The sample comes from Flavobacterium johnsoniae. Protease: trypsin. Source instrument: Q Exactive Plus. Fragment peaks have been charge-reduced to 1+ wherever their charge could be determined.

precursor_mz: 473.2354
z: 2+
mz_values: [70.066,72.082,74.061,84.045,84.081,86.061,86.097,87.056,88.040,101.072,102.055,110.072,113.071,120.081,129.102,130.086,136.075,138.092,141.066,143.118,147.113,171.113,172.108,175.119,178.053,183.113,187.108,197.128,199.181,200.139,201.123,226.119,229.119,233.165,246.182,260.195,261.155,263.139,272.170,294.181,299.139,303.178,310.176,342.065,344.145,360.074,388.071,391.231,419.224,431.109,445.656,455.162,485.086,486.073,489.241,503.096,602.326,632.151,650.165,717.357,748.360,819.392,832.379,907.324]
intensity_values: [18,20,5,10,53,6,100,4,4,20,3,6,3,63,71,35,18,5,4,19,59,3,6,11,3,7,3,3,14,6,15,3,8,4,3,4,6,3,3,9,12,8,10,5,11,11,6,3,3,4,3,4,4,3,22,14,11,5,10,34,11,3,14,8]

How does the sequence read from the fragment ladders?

The neutral mass calculated from the precursor m/z 473.2354 and charge 2+ is 944.456 Da.

The y series is read from the C-terminus and starts from water plus a proton (19.018):
y1 175.119: +156.101 = R
y2 303.178: +128.059 = Q
y? 489.241: +186.063 = a mass that would fit W, or A + D, or E + G
y? 602.326: +113.085 = L/I
y? 717.357: +115.031 = D
y? 832.379: +115.022 = D
The last y ion falls 113.08 short of MH+, which corresponds to L/I

The b-ion series, read from the N-terminus, with a start of 1.007 (one proton):
b2 229.119: +228.112 = a mass that would fit D + L/I, or E + V, or M + P
b3 344.145: +115.026 = D

From these steps alone: LDDL{186.063}QR. I and L are not distinguished.

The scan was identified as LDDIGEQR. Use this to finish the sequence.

Gap 186.063 -> GE (186.064)
Peptide mass: 944.456 Da (calculated).

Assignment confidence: 0.99
Peak annotations: 84.045 E-H2O immonium, 86.097 L/I immonium, 88.040 D immonium, 101.072 Q immonium, 102.055 E immonium, 175.119 y1, 201.123 a2, 229.119 b2, 303.178 y2, 344.145 b3, 489.241 y4, 602.326 y5, 717.357 y6, 832.379 y7